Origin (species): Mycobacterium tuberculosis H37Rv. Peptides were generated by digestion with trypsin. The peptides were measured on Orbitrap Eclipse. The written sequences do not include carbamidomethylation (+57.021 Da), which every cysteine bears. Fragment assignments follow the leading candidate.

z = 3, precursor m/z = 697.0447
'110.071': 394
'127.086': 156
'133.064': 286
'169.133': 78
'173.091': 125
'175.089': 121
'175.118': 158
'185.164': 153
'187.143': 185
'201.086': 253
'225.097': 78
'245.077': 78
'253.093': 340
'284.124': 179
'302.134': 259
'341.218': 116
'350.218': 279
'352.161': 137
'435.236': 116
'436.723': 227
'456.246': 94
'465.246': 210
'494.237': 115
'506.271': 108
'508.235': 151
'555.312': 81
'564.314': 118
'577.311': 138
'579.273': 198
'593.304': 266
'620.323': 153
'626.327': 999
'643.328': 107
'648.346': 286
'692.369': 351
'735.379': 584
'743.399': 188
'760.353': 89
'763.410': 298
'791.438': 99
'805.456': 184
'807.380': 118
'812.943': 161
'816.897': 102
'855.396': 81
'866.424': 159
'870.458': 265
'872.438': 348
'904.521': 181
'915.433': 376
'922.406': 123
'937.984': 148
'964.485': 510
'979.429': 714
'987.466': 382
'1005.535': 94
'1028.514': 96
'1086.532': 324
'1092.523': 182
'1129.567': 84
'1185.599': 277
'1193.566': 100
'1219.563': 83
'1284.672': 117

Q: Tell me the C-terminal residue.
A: Arginine, symbol R.

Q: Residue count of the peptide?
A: 20 residues in total.

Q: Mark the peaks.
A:
175.118 y1 +R
435.236 y3 +PY
506.271 y4 +A
577.311 y5 +A
648.346 y6 +A
735.379 y7 +S
872.438 y8 +H
436.723 y8^2
987.466 y9 +D
494.237 y9^2
1086.532 y10 +V
1185.599 y11 +V
593.304 y11^2
1284.672 y12 +V
763.410 y15^2 +GAL
812.943 y16^2 +V
870.458 y17^2 +D
626.327 y18^3 +H
350.218 b3 +LVH
465.246 b4 +D
564.314 b5 +V
692.369 b7 +GA
805.456 b8 +L
904.521 b9 +V
185.164 a2
225.097 internal-HS
253.093 internal-HD
341.218 internal-VGAL
352.161 internal-VHD
110.071 Imm-H

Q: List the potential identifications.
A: LVHDVGALVVVDHSAAAPYR - 0.99